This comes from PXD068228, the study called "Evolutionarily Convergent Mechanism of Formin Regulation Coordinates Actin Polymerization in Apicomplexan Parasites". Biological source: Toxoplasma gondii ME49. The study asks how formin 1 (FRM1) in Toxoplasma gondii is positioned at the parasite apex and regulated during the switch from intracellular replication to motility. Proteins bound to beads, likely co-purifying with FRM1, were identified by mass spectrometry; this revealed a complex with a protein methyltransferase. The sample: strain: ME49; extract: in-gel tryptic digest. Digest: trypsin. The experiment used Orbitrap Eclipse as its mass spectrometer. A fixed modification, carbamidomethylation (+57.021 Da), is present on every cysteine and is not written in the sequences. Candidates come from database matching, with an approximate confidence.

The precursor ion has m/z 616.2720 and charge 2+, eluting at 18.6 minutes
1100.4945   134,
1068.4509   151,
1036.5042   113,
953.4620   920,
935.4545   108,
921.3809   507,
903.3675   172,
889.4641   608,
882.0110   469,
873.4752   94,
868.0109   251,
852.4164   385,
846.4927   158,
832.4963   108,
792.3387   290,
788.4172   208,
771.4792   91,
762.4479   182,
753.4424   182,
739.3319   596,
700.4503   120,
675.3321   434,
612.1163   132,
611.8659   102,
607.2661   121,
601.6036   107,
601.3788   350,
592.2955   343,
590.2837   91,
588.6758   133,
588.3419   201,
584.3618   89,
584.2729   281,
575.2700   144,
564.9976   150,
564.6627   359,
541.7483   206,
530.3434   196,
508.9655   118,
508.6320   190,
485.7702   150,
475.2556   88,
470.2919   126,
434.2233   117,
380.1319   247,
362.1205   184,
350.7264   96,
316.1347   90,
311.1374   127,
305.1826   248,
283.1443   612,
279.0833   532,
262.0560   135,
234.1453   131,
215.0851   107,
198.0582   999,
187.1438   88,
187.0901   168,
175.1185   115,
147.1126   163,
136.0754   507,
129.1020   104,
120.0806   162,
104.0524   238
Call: MM[+15.9949]TIM[+15.9949]SAEASK
Est. probability: 0.95
Mods: oxidation on M2 and oxidation on M5 | Theoretical neutral mass: 1230.5294 Da | Bond coverage: 9 of 10 | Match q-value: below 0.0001
Ions assigned: y1 = 147.1126; y2 = 234.1453; y3 = 305.1826; y4 = 434.2233; y6 = 592.2955; y7 = 739.3319; y8 = 852.4164; y9 = 953.4620; y10 = 1100.4945; b2 = 279.0833; b3 = 380.1319; y1-H2O = 129.1020; y6-NH3 = 575.2700; y7-CH4SO = 675.3321; y8-CH4SO = 788.4172; y9-CH4SO = 889.4641; y9-H2O = 935.4545; y10-CH4SO = 1036.5042; y10-H2O^2 = 541.7483; b2-CH4SO = 215.0851; b3-CH4SO = 316.1347; b3-H2O = 362.1205; p-CH4SO^2 = 584.2729; p-H2O^2 = 607.2661; imm(M) = 104.0524
Another precursor seems to contribute: YFESDDAQEK/2 at m/z 616.26, with b2 = 311.1374; y4 = 475.2556; y5 = 590.2837; y7 = 792.3387; y8 = 921.3809; y9 = 1068.4509